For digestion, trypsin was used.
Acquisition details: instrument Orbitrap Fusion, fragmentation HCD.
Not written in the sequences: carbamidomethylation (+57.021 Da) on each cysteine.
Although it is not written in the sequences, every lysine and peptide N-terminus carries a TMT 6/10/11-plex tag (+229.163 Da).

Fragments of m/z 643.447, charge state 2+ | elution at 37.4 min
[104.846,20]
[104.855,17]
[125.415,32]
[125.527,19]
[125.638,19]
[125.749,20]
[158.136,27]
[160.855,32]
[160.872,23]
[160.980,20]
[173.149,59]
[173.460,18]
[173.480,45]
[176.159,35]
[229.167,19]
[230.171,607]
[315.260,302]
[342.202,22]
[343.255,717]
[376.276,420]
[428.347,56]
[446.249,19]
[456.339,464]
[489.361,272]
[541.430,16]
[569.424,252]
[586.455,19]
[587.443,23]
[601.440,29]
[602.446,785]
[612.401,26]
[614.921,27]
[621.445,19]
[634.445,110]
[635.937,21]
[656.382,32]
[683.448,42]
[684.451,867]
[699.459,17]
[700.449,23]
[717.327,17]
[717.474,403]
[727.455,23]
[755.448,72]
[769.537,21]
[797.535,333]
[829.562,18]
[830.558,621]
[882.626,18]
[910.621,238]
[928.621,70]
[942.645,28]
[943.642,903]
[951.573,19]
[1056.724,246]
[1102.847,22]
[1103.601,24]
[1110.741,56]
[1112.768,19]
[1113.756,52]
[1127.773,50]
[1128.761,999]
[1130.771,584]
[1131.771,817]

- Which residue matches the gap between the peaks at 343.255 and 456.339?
  For a gap of 113.084, the match is leucine or isoleucine (L/I), with residue mass 113.084.

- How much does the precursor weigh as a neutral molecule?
  1284.879 Da, from (m/z − 1.00728) × 2.

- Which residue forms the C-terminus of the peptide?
  Lysine (K).

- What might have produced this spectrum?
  {"IILDLLK": "98%"}

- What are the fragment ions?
  tag ion	230.171
a1	315.260
int ILD	342.202
b1	343.255
y1	376.276
a2	428.347
b2	456.339
y2	489.361
a3	541.430
b3	569.424
y3	602.446
prec-H2O^2+	634.445
b4	684.451
y4-H2O	699.459
y4-NH3	700.449
y4	717.474
a5	769.537
b5	797.535
y5	830.558
a6	882.626
b6	910.621
y6	943.642

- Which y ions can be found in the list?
  y1, y2, y3, y4, y5 and y6.